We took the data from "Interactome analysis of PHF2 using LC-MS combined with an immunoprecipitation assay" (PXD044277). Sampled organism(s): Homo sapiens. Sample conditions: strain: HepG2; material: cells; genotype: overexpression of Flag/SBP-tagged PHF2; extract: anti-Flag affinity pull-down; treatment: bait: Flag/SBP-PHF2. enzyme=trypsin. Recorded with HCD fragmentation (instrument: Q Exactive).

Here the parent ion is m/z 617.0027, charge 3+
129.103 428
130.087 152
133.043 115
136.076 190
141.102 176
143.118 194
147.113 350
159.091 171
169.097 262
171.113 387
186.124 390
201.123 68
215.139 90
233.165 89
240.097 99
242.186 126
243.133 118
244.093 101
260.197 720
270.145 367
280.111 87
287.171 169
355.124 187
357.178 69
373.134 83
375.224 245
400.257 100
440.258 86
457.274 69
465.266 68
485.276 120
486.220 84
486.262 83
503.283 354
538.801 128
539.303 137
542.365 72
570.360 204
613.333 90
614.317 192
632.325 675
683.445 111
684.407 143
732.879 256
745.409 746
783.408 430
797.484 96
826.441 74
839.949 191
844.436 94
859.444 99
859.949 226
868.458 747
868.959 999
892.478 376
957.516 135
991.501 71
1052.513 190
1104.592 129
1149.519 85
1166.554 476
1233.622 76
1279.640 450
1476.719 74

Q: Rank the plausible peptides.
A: IGLTK(cam)LNC(cam)FLEQDLK
Certainty: 0.90

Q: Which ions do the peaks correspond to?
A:
mz,ion
129.103,y1-H2O
130.087,y1-NH3
133.043,C(cam) immonium
143.118,a2
147.113,y1
171.113,b2
215.139,internal LT
242.186,y2-H2O
243.133,internal LE
244.093,internal QD
260.197,y2
287.171,internal TK(cam)
355.124,internal EQD-H2O
357.178,internal QDL
373.134,internal EQD
375.224,y3
400.257,internal LTK(cam)
457.274,internal GLTK(cam)
485.276,y4-H2O
486.220,internal LEQD
503.283,y4
542.365,a5
570.360,b5
614.317,y5-H2O
632.325,y5
683.445,b6
732.879,y11^2+
745.409,y6
783.408,y12^2+
797.484,b7
839.949,y13^2+
859.444,y14-H2O^2+
859.949,y14-NH3^2+
868.458,y14^2+
868.959,y14^2+ M+1
892.478,y7
957.516,b8
1052.513,y8
1104.592,b9
1149.519,y9-NH3
1166.554,y9
1279.640,y10

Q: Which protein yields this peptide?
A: Kinesin-like protein KIF11 (KIF11, P52732), residues 904 to 918.

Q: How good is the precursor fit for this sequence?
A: The calculated m/z equals 617.0011; accordingly, the error equals +2.6 ppm.

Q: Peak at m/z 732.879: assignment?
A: m/z 732.879 is labelled y11^2+, which refers to the last 11 residues (KLNCFLEQDLK), charge 2+.